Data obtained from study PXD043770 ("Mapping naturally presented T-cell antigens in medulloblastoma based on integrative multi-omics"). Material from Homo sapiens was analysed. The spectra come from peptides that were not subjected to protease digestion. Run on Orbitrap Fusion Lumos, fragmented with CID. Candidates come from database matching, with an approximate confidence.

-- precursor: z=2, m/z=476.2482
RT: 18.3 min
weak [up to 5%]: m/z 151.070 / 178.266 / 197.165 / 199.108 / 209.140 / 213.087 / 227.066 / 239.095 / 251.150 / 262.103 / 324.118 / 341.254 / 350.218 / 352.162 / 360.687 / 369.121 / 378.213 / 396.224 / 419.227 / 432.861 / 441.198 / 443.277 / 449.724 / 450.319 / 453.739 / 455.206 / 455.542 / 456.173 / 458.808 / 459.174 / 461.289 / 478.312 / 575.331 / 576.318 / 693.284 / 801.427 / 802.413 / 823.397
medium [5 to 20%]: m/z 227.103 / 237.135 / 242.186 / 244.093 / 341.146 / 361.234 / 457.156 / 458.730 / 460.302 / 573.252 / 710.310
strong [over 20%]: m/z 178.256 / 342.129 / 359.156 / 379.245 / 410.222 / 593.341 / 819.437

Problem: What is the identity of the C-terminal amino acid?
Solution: N, that is, asparagine.

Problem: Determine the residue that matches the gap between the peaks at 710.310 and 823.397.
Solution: The match is leucine or isoleucine (L/I): gap 113.087, residue mass 113.084.

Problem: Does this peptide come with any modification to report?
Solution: Negative.

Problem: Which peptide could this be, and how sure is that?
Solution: KLHVDPEN (prob. 99%)

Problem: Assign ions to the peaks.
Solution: 593.34: b5, 359.16: y3, 819.44: b7, 342.13: y3-NH3, 410.22: b7++, 379.25: b3, 227.10: int PE, 710.31: y6, 573.25: y5, 242.19: b2, 341.15: y3-H2O, 361.23: b3-H2O, 457.16: y4-NH3, 244.09: y2-H2O, 460.30: b4-H2O, 237.14: int HV, 575.33: b5-H2O, 199.11: int PE-CO, 478.31: b4, 576.32: b5-NH3, 350.22: int LHV, 461.29: b4-NH3, 352.16: int HVD, 693.28: y6-NH3, 802.41: b7-NH3, 262.10: y2, 456.17: y4-H2O, 213.09: int DP, 441.20: int VDPE, 450.32: a4, 823.40: y7, 251.15: int LH, 209.14: int HV-CO, 801.43: b7-H2O

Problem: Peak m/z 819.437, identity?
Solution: The identity of the m/z 819.437 peak is b7: the first 7 residues (KLHVDPE), charge 1+.

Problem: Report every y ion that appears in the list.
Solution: y2, y3, y5, y6 and y7.